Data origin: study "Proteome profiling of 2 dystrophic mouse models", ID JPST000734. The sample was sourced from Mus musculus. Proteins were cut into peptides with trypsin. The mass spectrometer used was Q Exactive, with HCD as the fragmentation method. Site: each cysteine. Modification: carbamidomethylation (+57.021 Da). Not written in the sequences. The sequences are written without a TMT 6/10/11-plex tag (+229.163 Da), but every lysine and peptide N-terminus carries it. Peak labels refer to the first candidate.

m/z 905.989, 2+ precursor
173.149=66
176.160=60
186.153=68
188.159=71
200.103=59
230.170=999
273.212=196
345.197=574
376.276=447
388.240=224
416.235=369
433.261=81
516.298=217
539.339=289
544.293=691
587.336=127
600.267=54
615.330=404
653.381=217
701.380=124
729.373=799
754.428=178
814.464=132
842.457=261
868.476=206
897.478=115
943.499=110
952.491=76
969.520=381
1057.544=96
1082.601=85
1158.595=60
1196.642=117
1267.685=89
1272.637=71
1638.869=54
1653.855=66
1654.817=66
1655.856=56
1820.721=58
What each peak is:
  230.170 tag ion
  729.373 b5
  544.293 b3
  345.197 b1
  376.276 y1
  615.330 b4
  969.520 y6
  416.235 b2
  539.339 y2
  842.457 b6
  388.240 a2
  653.381 y3
  516.298 a3
  868.476 y5
  754.428 y4
  814.464 a6
  587.336 a4
  701.380 a5
  1196.642 y8
  897.478 parent-NH3^2+
  943.499 b7
  1057.544 b8
  1267.685 y9
  1082.601 y7
  952.491 y6-NH3
  1272.637 b10
  1158.595 b9
  200.103 internal-AQ
Potential peptides: {"DAQANITNTNYK": 0.99}
Modified residues: only the fixed ones | Chemical formula: C72[13C]8H129N19[15N]2O26 | Monoisotopic mass: 1809.9627 Da | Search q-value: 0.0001 | From protein: Nebulin (Neb, A0A571BF58) | Taxon: Mus musculus | Observed mass: 1809.963 Da